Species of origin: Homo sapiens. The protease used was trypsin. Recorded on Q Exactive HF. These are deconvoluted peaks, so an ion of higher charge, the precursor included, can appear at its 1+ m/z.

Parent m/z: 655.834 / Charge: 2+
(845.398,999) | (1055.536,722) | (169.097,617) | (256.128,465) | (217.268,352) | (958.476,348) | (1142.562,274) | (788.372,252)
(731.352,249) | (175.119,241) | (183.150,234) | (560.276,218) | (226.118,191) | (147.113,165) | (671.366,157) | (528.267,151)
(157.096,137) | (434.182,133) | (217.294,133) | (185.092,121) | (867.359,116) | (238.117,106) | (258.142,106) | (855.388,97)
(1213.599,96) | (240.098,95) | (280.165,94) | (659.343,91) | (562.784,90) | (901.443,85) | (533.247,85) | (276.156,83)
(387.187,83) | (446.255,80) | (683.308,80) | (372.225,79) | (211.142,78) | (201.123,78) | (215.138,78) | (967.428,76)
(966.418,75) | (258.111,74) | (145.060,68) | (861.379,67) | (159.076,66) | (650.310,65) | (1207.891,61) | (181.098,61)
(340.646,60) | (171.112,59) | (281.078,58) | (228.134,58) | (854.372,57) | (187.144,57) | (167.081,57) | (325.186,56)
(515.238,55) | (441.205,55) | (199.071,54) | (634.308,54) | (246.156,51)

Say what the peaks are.
y1 = 147.113, internal SP-CO = 157.096, internal AS = 159.076, internal SP-H2O = 167.081, b2 = 169.097, internal IG = 171.112, internal PI-CO = 183.150, internal SP = 185.092, internal PI = 211.142, a3 = 228.134, b3-H2O = 238.117, b3 = 256.128, y2-H2O = 258.142, y2 = 276.156, internal PIGG = 325.186, y3-H2O = 387.187, y4-H2O = 515.238, y10^2+ = 528.267, y4 = 533.247, y11-H2O^2+ = 562.784, y5 = 634.308, b8-H2O = 659.343, y6 = 731.352, y7 = 788.372, y8 = 845.398, y9 = 958.476, y10 = 1055.536, y11 = 1142.562, y12 = 1213.599

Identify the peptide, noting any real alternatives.
PASPIGGPTQEEK (0.99)